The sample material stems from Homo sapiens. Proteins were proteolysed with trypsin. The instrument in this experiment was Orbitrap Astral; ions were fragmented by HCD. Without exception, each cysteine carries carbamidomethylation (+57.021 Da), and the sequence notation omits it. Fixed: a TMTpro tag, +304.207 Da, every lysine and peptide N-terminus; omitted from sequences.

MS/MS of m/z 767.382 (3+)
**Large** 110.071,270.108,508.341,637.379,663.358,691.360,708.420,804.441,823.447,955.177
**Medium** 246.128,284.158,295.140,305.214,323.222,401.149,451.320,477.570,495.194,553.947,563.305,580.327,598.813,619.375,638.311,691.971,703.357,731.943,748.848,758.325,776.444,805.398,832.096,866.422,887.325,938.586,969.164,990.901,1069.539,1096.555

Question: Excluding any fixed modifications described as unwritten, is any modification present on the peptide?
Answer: Negative.

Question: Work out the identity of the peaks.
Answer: int(PDG) 270.108, tag ion 305.214, int(PDGM) 401.149, y1+ 451.320, y2+ 508.341, b2+ 563.305, y3-H2O+ 619.375, y3+ 637.379, a3+ 663.358, b3+ 691.360, y4+ 708.420, y11++ 748.848, a4+ 776.444, b4+ 804.441, y12++ 805.398, y5+ 823.447, y7+ 1096.555

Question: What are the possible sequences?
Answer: EEQIPDGMCIDAEGK 0.99